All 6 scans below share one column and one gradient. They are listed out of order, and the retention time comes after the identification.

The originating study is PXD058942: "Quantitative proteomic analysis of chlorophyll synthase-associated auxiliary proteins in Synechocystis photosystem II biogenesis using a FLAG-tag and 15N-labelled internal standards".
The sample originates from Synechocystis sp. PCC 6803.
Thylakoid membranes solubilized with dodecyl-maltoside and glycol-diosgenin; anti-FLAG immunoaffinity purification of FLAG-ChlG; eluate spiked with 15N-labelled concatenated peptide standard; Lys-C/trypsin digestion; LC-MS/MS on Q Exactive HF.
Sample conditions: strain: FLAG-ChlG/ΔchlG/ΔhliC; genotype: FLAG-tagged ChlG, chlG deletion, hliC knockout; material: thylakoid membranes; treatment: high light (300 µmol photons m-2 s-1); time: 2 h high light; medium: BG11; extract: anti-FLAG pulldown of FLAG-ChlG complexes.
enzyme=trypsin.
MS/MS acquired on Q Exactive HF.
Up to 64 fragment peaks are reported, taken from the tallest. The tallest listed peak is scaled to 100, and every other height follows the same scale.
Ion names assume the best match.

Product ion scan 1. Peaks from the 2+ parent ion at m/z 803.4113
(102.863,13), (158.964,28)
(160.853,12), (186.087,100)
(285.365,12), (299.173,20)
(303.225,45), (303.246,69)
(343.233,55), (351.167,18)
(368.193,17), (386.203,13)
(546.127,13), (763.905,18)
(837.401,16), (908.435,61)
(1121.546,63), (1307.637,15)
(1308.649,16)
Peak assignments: [(186.087, "b2"), (1121.546, "y10"), (908.435, "y8"), (343.233, "y3"), (299.173, "b3"), (368.193, "b4-H2O"), (837.401, "y7"), (1308.649, "y12 isotope"), (1307.637, "y12"), (386.203, "b4")]
Candidate: ANLSVNVAYDTDPVK
Chance of being right: 0.99
Also possible: none
RT (min): 46.3

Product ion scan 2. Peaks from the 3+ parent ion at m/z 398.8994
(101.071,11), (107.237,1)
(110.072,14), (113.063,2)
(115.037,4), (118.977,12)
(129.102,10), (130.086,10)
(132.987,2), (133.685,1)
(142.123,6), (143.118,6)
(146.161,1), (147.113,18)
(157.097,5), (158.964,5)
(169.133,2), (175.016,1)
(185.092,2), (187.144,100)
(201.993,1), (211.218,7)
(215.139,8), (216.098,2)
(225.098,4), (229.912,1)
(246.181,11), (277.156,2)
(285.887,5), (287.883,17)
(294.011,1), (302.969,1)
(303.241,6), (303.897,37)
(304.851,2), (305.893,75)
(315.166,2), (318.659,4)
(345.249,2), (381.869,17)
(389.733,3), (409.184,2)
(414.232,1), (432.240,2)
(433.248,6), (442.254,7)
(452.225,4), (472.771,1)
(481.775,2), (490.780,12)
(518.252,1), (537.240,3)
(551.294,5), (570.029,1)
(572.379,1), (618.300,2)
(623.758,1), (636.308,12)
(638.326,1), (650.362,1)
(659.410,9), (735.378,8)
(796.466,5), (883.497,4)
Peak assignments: [(187.144, "a2"), (147.113, "y1"), (110.072, "H immonium"), (490.780, "y9^2"), (636.308, "internal-PSHSQV"), (246.181, "y2"), (101.071, "Q immonium"), (129.102, "y1-H2O"), (130.086, "y1-NH3"), (659.410, "y6"), (215.139, "b2"), (442.254, "y8^2"), (433.248, "y8-H2O^2"), (796.466, "y7"), (157.097, "internal-PS-CO"), (452.225, "internal-HSQV"), (883.497, "y8"), (225.098, "internal-SH"), (389.733, "y7-H2O^2"), (537.240, "internal-PSHSQ"), (481.775, "y9-H2O^2"), (216.098, "internal-SQ"), (345.249, "y3"), (315.166, "internal-SQV"), (409.184, "internal-PSHS"), (185.092, "internal-PS"), (572.379, "y5"), (414.232, "internal-SQVV")]
Candidate: TIPSHSQVVVK
Chance of being right: 0.99
Also possible: none
RT (min): 26.2

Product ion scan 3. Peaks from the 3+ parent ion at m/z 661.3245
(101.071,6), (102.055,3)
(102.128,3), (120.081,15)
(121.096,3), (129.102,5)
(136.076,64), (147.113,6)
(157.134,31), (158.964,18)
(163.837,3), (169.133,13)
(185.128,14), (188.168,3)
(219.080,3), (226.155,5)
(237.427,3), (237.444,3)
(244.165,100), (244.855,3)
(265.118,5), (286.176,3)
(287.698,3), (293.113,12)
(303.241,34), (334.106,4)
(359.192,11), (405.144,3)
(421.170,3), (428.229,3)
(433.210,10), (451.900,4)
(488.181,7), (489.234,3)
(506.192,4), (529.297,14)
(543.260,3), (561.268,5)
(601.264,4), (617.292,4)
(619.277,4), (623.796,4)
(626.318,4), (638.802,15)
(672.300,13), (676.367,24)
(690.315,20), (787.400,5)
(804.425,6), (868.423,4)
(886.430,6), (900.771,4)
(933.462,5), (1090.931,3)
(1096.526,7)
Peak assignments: [(244.165, "y2"), (136.076, "Y immonium"), (157.134, "a2"), (676.367, "y6"), (690.315, "b7"), (120.081, "F immonium"), (529.297, "y5"), (185.128, "b2"), (672.300, "b7-H2O"), (293.113, "internal-YE"), (359.192, "y3"), (433.210, "internal-FGLD"), (1096.526, "y9"), (886.430, "b9"), (804.425, "y7"), (101.071, "Q immonium"), (147.113, "y1"), (265.118, "internal-YE-CO"), (787.400, "y7-NH3"), (226.155, "y2-H2O"), (933.462, "y8"), (129.102, "y1-H2O"), (619.277, "b6"), (601.264, "b6-H2O"), (334.106, "internal-ADM(+15.99)"), (617.292, "internal-PVYEQ"), (626.318, "b7-CH4SO"), (868.423, "b9-H2O"), (421.170, "internal-YEQ"), (286.176, "b3"), (489.234, "internal-PVYE"), (102.055, "E immonium"), (405.144, "internal-ADM(+15.99)A"), (219.080, "internal-M(+15.99)A")]
Candidate: ALTADM(+15.99)APVYEQFGLDPK
Chance of being right: 0.99
Also possible: none
RT (min): 56.8

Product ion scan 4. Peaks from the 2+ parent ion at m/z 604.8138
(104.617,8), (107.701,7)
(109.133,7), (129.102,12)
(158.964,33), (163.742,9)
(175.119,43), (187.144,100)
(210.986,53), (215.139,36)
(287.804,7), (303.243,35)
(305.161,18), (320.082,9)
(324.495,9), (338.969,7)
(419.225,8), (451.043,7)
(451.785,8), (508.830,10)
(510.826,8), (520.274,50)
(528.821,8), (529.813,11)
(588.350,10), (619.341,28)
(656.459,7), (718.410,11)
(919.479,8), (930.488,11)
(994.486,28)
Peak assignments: [(187.144, "a2"), (520.274, "y5"), (215.139, "b2"), (994.486, "y9"), (619.341, "y6"), (129.102, "y1-H2O"), (718.410, "y7"), (930.488, "y9-CH4SO"), (419.225, "y4")]
Candidate: TLEM(+15.99)VVTGTNK
Chance of being right: 0.99
Also possible: none
RT (min): 35.8

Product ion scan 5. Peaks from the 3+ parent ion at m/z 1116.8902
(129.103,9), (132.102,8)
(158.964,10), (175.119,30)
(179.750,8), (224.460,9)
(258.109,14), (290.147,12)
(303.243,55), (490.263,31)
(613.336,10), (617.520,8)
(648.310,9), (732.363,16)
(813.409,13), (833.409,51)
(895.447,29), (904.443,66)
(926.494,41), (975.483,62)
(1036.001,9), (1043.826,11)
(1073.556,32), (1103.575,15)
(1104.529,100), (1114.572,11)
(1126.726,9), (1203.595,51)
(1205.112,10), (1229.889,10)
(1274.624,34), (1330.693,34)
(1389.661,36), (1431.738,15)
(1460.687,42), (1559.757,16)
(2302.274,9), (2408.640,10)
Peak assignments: [(1104.529, "y10"), (904.443, "y8"), (975.483, "y9"), (833.409, "y7"), (1203.595, "y11"), (1460.687, "y14"), (926.494, "b9"), (1389.661, "y13"), (1274.624, "y12"), (1330.693, "b13"), (1073.556, "b10"), (490.263, "y4"), (175.119, "y1"), (895.447, "b17^2"), (1559.757, "y15"), (732.363, "y6"), (1431.738, "b14"), (258.109, "internal-QE"), (813.409, "b8"), (290.147, "y2"), (1114.572, "b22-NH3^2"), (613.336, "b6")]
Candidate: KQVGEAEAIFGTVTTQEVADAVEAATNQSLDR
Chance of being right: 0.99
Also possible: none
RT (min): 71.7

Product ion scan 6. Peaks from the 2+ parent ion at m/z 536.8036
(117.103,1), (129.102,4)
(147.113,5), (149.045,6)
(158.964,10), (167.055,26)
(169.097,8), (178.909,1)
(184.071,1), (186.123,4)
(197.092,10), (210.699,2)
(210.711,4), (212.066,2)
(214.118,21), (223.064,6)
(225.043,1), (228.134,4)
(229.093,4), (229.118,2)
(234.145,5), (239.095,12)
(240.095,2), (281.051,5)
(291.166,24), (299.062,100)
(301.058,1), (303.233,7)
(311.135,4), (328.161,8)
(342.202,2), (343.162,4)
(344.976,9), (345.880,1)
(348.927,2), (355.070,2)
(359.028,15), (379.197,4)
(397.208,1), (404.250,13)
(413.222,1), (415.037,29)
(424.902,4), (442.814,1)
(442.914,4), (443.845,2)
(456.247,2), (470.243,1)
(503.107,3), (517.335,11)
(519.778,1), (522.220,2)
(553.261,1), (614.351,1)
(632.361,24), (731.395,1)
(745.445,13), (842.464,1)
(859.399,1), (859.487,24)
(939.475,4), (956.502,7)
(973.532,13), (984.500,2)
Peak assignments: [(859.487, "y8"), (632.361, "y6"), (291.166, "y3"), (214.118, "b2"), (745.445, "y7"), (973.532, "y9"), (404.250, "y4"), (517.335, "y5"), (197.092, "b2-NH3"), (328.161, "b3"), (956.502, "y9-NH3"), (147.113, "y1"), (234.145, "y2"), (343.162, "internal-NLD"), (311.135, "b3-NH3"), (129.102, "y1-H2O"), (186.123, "a2"), (456.247, "internal-NLDL"), (342.202, "internal-LDL"), (842.464, "y8-NH3"), (614.351, "y6-H2O")]
Candidate: VNNLDLLGSK
Chance of being right: 0.99
Also possible: none
RT (min): 43.6